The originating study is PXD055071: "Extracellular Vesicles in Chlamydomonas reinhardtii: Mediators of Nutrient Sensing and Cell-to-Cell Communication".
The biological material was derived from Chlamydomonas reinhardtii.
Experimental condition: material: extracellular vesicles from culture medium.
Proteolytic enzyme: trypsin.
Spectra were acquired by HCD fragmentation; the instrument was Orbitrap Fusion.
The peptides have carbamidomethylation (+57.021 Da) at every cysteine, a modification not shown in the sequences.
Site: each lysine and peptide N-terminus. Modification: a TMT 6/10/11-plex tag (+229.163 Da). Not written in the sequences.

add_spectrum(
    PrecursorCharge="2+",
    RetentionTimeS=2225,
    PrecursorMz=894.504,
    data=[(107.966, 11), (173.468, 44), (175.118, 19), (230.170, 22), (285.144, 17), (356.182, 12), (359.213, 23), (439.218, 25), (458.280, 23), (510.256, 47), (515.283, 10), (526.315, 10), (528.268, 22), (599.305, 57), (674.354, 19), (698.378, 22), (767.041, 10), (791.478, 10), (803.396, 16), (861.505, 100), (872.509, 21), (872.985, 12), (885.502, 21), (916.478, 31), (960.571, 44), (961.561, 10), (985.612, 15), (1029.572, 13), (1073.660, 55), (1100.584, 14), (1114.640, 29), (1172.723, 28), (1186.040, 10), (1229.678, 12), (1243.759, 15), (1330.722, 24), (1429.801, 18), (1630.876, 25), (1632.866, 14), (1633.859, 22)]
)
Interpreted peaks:
175.118 → y1
872.509 → y8
985.612 → y9
1114.640 → y10
1229.678 → y11
1330.722 → y12
1429.801 → y13
359.213 → b1
458.280 → b2
674.354 → b4
803.396 → b5
916.478 → b6
1029.572 → b7
1100.584 → b8
885.502 → prec-H2O 2+
230.170 → tag ion
Candidates:
1. EVTDELLATLEAVR (99%)
Chemical formula: C75[13C]4H135N18[15N]O27; Cleavages seen: 9 of 13; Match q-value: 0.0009; Protein match: AB hydrolase-1 domain-containing protein (CHLRE_11g481250v5, A0A2K3D8Q3); Measured neutral mass: 1786.993 Da; Order taken from the database: T9-V13